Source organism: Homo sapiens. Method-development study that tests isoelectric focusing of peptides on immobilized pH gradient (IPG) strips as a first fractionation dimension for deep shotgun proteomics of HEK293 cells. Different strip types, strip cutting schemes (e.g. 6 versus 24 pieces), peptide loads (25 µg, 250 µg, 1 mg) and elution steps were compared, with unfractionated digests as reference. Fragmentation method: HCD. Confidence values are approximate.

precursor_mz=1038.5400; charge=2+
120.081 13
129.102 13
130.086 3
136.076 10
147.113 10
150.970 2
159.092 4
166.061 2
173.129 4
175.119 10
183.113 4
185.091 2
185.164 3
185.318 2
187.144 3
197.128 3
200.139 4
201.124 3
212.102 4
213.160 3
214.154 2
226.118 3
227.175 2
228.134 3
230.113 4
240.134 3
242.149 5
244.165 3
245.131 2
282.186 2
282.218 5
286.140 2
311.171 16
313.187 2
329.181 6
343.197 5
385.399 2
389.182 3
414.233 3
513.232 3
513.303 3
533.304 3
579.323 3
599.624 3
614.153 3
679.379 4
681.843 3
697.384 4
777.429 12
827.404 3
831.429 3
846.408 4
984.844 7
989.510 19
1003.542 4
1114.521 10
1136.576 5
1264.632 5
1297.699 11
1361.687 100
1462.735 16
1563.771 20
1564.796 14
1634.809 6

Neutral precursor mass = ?
2075.065 Da, which is the difference m/z − 1.00728 multiplied by 2.

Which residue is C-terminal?
Arginine, written R.

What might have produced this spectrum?
#1 VTQIATTPQFPDMILSASR (prob. 99%)

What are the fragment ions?
120.081: immonium F; 173.129: a2; 175.119: y1; 183.113: b2-H2O; 201.124: b2; 212.102: internal-TQ-H2O; 214.154: internal-QI-CO; 226.118: internal-PQ; 227.175: internal-IL; 230.113: internal-TQ; 242.149: internal-QI; 245.131: internal-MI; 311.171: b3-H2O; 313.187: internal-QIA; 329.181: b3; 343.197: internal-TQI; 414.233: internal-TQIA; 513.303: b5; 533.304: y5; 697.384: b7-H2O; 777.429: y7; 989.510: y9; 1136.576: y10; 1264.632: y11; 1361.687: y12; 1462.735: y13; 1563.771: y14; 1634.809: y15

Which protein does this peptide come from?
Small ribosomal subunit protein RACK1 (RACK1, P63244), residues 18 to 36.

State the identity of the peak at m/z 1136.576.
Peak at m/z 1136.576, assigned y10: the last 10 residues (FPDMILSASR), charge 1+.